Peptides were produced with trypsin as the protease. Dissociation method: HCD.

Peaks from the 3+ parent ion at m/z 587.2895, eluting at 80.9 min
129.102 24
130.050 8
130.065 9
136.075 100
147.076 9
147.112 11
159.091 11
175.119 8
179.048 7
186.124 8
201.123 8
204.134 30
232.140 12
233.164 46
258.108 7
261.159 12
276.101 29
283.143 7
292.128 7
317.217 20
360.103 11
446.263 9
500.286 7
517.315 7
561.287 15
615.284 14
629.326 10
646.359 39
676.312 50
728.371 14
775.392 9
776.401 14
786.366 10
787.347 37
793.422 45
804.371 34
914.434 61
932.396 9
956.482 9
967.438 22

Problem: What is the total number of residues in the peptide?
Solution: The peptide is 14 residues long.

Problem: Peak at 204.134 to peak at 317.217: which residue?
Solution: Observed 113.083, residue mass 113.084, matched to leucine or isoleucine (L/I).

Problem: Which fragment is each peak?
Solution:
| m/z | ion |
|---|---|
| 147.112 | y1 +K |
| 204.134 | y2 +G |
| 317.217 | y3 +L |
| 446.263 | y4 +E |
| 561.287 | y5 +D |
| 676.312 | y6 +D |
| 804.371 | y7 +Q |
| 967.438 | y8 +Y |
| 517.315 | b4 |
| 646.359 | b5 +E |
| 793.422 | b6 +F |
| 956.482 | b7 +Y |
| 129.102 | y1-H2O |
| 786.366 | y7-H2O |
| 787.347 | y7-NH3 |
| 186.124 | b3-H2O 2+ |
| 500.286 | b4-NH3 |
| 629.326 | b5-NH3 |
| 776.401 | b6-NH3 |
| 233.164 | int FL-CO |
| 258.108 | int QE |
| 261.159 | int FL |
| 292.128 | int YQ |
| 360.103 | int DDE |
| 136.075 | Y immonium |

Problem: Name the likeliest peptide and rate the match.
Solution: KFLQEFYQDDELGK 99%

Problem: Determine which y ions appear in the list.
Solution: y1, y2, y3, y4, y5, y6, y7 and y8.

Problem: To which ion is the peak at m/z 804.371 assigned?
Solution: The peak at m/z 804.371 belongs to y7, i.e. the last 7 residues (QDDELGK), charge 1+.

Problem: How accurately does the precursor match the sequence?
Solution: The calculated m/z comes out at 587.2894, for an error of +0.1 ppm.

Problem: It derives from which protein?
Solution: DNA replication licensing factor MCM7 (MCM7, P33993), residues 15 to 28.